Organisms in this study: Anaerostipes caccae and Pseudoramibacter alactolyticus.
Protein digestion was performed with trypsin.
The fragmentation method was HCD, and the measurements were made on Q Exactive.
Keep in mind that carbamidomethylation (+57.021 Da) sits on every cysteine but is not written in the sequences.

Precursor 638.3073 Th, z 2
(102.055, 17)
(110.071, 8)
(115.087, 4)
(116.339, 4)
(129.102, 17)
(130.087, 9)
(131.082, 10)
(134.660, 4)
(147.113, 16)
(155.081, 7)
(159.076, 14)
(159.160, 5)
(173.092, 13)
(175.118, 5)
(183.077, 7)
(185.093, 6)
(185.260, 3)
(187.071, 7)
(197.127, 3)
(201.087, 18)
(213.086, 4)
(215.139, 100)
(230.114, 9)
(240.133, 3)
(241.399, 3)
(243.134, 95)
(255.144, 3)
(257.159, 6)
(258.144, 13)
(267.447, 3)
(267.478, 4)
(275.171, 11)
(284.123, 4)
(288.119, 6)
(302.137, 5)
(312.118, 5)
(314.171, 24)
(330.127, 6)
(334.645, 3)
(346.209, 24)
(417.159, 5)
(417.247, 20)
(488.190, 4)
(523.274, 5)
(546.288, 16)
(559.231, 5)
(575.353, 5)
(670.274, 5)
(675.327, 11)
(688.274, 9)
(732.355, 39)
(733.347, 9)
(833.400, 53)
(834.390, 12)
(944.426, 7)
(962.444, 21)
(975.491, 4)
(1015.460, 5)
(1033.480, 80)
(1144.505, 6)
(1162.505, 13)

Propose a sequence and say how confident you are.
IEAETGEEAAQK
Confidence in the match: secure, 99%

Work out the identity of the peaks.
102.06	imm(E)
129.10	y1-H2O+
130.09	y1-NH3+
131.08	internal TG-CO
147.11	y1+
159.08	internal TG
173.09	internal EA-CO
183.08	internal EA-H2O
187.07	internal GE
201.09	internal EA
215.14	a2+
243.13	b2+
257.16	y2-H2O+
258.14	y2-NH3+
275.17	y2+
284.12	internal AET-H2O
288.12	internal ETG
302.14	internal AET
314.17	b3+
346.21	y3+
417.16	internal ETGE
417.25	y4+
546.29	y5+
675.33	y6+
732.36	y7+
833.40	y8+
944.43	y9-H2O+
962.44	y9+
1015.46	y10-H2O+
1033.48	y10+
1144.51	y11-H2O+